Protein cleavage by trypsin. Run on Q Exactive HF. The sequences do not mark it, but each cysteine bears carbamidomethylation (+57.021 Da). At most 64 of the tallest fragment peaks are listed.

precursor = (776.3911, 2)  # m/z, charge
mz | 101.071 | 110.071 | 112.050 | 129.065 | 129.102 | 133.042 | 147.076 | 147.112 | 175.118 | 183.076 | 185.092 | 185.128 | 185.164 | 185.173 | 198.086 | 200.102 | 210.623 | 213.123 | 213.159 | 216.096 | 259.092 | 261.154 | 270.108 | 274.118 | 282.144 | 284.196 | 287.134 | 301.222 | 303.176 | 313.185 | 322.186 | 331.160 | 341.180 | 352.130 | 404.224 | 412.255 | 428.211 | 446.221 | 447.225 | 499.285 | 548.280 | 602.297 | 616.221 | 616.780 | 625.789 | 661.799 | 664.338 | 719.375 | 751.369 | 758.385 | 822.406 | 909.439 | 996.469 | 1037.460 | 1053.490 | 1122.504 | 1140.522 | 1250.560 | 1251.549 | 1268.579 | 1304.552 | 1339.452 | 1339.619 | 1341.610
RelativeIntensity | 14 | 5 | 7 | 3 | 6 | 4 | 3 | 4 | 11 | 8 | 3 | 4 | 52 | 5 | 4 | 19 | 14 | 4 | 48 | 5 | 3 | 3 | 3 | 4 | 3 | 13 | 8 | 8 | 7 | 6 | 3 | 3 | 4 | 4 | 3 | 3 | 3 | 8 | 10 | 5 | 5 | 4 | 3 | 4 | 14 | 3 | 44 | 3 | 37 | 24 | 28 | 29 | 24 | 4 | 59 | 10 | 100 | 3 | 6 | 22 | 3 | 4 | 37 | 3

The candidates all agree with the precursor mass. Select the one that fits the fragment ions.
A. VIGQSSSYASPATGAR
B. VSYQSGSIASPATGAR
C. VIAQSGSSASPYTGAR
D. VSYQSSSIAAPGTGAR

C: VIAQSGSSASPYTGAR.

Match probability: 0.99
Assignments:
imm Q 101.07
int. GA 129.07
y1 175.12
int. SP 185.09
int. IA 185.13
a2 185.16
int. QS-H2O 198.09
int. AQ 200.10
b2 213.16
int. QS 216.10
b3 284.20
int. AQS 287.13
y3 303.18
int. IAQ 313.19
y4 404.22
b4 412.26
y9-H2O++ 446.22
b5 499.29
y13-H2O++ 625.79
y14-NH3++ 661.80
y6 664.34
y7 751.37
y8 822.41
y9 909.44
y10 996.47
y11 1053.49
y12-H2O 1122.50
y12 1140.52
y13-H2O 1250.56
y13-NH3 1251.55
y13 1268.58
y14 1339.62